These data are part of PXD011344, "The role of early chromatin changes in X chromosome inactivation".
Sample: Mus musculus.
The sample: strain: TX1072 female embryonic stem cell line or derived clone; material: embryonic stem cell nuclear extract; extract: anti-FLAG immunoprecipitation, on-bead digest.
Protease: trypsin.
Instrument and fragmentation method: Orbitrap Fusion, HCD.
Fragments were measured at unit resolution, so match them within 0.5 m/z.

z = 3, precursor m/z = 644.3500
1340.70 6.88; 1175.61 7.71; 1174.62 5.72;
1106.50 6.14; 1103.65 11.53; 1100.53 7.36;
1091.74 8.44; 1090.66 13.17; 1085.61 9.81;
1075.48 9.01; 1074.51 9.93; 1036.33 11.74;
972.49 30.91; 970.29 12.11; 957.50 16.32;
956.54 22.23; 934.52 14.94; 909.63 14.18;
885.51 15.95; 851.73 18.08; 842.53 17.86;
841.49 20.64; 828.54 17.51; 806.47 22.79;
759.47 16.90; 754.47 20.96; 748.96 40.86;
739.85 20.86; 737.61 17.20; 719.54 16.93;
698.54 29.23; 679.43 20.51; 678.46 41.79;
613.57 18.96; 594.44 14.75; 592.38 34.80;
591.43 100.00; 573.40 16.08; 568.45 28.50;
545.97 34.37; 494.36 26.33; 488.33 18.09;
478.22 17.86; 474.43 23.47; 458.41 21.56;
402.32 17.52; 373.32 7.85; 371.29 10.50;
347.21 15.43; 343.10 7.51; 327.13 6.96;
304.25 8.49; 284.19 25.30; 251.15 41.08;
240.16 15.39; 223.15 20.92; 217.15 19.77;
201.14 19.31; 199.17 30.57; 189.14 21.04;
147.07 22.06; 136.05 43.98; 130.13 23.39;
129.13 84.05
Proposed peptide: SEKLKELFDYSPPLHK, 99%
Molecular formula: C90H139N21O26
Theoretical neutral mass: 1930.0200 Da
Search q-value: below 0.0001
From protein: Bcl-2-associated transcription factor 1 (Bclaf1, Q8K019)
Protein positions: 500-515
Protein's organism: Mus musculus
Neutral mass: 1930.028 Da
Residues the ladder does not order: S1-E2, K3-L4, K5-L7, P13-L14
Explained peaks:
| m/z | ion |
|---|---|
| 129.13 | y1-H2O+ |
| 136.05 | immonium Y |
| 147.07 | y1+ |
| 189.14 | a2+ |
| 199.17 | b2-H2O+ or y3++ |
| 217.15 | b2+ |
| 284.19 | y2+ |
| 327.13 | b3-H2O+ |
| 458.41 | b4+ |
| 488.33 | b8++ |
| 494.36 | y4+ |
| 545.97 | b9++ |
| 568.45 | b5-H2O+ |
| 573.40 | y5-H2O+ |
| 591.43 | y5+ |
| 592.38 | y5+ 13C |
| 678.46 | y6+ |
| 679.43 | y6+ 13C |
| 719.54 | b12++ |
| 737.61 | y12++ |
| 828.54 | b7+ |
| 841.49 | y7+ |
| 956.54 | y8+ |
| 957.50 | y8+ 13C |
| 1085.61 | y9-H2O+ |
| 1090.66 | b9+ |
| 1091.74 | b9+ 13C |
| 1103.65 | y9+ |
| 1340.70 | b11+ |